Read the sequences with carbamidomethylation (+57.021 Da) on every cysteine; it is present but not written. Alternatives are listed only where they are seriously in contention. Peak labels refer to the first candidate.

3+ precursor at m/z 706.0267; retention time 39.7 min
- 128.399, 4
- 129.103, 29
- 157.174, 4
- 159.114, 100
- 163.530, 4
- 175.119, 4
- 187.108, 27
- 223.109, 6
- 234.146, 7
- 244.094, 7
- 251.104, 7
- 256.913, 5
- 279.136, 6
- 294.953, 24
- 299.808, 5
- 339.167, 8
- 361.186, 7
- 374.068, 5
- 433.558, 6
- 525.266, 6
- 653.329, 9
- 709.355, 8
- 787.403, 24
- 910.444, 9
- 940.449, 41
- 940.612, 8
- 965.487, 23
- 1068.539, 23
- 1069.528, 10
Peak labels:
* 129.103 = y1-H2O
* 159.114 = a2
* 187.108 = b2
* 223.109 = int. SY-CO
* 234.146 = y2
* 244.094 = int. EN
* 251.104 = int. SY
* 525.266 = y4
* 653.329 = y5
* 709.355 = y12++
* 787.403 = y14++
* 940.449 = y8
* 965.487 = y17++
* 1068.539 = y9
Peptide call: SVENLGVSYVKGTEQYQSK (0.90)
Modified residues: none; Formula: C92H146N24O33; Calculated mass: 2115.0484 Da; Precursor error: +4.7 ppm; Intensity explained: 75%; Cleavages seen: 8 of 18; From protein: DNA primase large subunit (PRIM2, P49643); Location: 55-73

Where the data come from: The sample was obtained from Homo sapiens. Proteolytic enzyme: trypsin. Precursors were fragmented using HCD.